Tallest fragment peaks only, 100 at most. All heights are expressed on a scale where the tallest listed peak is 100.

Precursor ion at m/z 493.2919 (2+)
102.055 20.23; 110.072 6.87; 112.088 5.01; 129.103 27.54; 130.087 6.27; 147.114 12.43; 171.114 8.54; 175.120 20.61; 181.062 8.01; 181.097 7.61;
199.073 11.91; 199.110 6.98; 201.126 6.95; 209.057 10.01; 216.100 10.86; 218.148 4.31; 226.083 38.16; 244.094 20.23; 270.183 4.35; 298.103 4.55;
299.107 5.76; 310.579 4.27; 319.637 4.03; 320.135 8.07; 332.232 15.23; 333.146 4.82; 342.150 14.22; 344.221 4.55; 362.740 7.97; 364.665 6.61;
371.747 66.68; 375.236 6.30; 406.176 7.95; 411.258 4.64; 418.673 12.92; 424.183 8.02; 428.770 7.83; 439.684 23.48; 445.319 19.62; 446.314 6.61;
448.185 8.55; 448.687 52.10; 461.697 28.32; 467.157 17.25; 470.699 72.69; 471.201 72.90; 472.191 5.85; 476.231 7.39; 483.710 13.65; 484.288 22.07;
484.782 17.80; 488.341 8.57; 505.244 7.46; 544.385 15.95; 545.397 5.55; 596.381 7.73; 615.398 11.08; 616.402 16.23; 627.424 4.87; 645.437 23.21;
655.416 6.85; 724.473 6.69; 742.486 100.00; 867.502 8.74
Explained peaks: 147.114 is y1 | 332.232 is y3 | 445.319 is y4 | 544.385 is y5 | 645.437 is y6 | 742.486 is y7 | 371.747 is y7^2+ | 428.770 is y8^2+ | 244.094 is b2 | 129.103 is y1-18 | 130.087 is y1-17 | 627.424 is y6-18 | 724.473 is y7-18 | 362.740 is y7-18^2+ | 226.083 is b2-18 | 424.183 is b4-18 | 102.055 is a1 | 216.100 is a2 | 484.288 is prec-18^2+ | 484.782 is prec-17^2+ | 171.114 is int LG | 181.097 is int PT-18 | 199.110 is int PT | 201.126 is int TV | 270.183 is int VLG | 596.381 is int PTVLGK
Leading candidate: ENPTVLGKK
ID confidence: confident
Modifications: none; Elemental formula: C43H76N12O14; Precursor error: +9.0 ppm; Cleavages seen: 7 of 8; Protein: Branched-chain amino acid ABC transporter substrate-binding protein (C3Y92_17500, A0A4P6HNV8); Observed mass: 984.569 Da; Order not shown by the fragments: G7-K8

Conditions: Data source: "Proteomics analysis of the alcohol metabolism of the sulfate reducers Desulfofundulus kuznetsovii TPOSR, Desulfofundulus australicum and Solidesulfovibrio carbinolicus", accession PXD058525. Recorded for this sample: material: cells; genotype: wild type; treatment: electron donor: ethanol; dose: 20 mM; medium: sulfate basal medium with cobalt and vitamin B12; time: mid-exponential phase. enzyme=trypsin. Fragmentation by HCD; spectra measured on Orbitrap Exploris 480.